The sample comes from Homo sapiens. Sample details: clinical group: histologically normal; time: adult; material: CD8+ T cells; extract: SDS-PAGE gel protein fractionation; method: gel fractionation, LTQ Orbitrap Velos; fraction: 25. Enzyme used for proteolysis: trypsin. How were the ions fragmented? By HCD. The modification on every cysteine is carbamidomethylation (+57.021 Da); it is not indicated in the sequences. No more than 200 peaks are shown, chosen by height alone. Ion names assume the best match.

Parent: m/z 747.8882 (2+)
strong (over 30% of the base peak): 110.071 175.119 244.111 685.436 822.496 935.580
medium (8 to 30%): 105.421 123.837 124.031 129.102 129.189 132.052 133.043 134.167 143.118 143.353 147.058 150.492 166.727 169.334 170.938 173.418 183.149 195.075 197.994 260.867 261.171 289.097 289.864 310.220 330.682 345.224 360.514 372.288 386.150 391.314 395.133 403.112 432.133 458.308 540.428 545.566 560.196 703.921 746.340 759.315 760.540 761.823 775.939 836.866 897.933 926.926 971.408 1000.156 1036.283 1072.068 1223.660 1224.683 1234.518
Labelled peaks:
y1 +R: 175.119
y3 +VA: 345.224
y4 +I: 458.308
y6 +QV: 685.436
y7 +H: 822.496
y8 +L: 935.580
y10 +CQ: 1223.660
b3 +(carb)-MPC: 432.133
b4 +Q: 560.196
a1: 147.058
a2: 244.111
internal CQ: 289.097
internal PCQ: 386.150
immonium H: 110.071
immonium C(cam): 133.043
Candidates, best first:
#1 (carb)-MPCQLHQVIVAR | 99%
Precursor mass error: +1.6 ppm
Intensity explained: 46%
Cleavages seen: 8 of 11
Protein: Calpain-2 catalytic subunit (CAPN2, P17655)